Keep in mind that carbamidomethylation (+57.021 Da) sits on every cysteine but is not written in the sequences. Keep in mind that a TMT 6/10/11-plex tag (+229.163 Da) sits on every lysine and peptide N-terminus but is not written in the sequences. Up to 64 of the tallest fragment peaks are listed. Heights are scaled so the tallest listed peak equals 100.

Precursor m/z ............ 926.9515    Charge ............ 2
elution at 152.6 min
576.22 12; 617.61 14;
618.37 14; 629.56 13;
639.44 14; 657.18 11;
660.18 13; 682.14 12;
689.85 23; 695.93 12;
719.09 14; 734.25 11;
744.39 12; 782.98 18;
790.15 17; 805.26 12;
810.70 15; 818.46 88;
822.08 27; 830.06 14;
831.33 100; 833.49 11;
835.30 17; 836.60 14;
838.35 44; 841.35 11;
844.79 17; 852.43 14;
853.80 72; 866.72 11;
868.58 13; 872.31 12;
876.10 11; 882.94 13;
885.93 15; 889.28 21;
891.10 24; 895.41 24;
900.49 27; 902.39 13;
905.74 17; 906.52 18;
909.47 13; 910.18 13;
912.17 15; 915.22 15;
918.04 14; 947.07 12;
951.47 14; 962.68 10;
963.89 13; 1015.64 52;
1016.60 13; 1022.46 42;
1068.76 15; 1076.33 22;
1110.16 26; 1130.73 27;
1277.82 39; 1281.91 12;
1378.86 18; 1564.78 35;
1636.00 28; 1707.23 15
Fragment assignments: y6 at 576.22; b5 at 831.33; y8 at 838.35; b6 at 902.39; precursor-H2O²⁺ at 918.04; y9 at 951.47; b7 at 1015.64; b7+i at 1016.60; y10 at 1022.46; b8 at 1130.73; b9 at 1277.82; b10 at 1378.86; b12 at 1564.78; b13 at 1636.00
Hits:
1. DSWNVALDFTGEAAQ: 99%
Molecular formula: C79[13C]4H122N19[15N]O28; Calculated monoisotopic mass: 1851.8842 Da; Precursor mass error: +2.3 ppm; Explained intensity: 33%; Bond coverage: 8 of 14; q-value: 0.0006; Species: Paratrimastix pyriformis; Termini: one end was not made by the enzyme; Order not shown by the fragments: D1-V5, G11-E12, A14-Q15

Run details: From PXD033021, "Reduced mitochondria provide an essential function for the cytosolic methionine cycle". The sample comes from Paratrimastix pyriformis. Recorded for this sample: material: cells; tmt channels: differential centrifugation subcellular fractions (LOPIT). Digestion: trypsin. The mass spectrometer used was Orbitrap Fusion, with CID as the fragmentation method. Expect fragment mass errors of up to 0.5 m/z.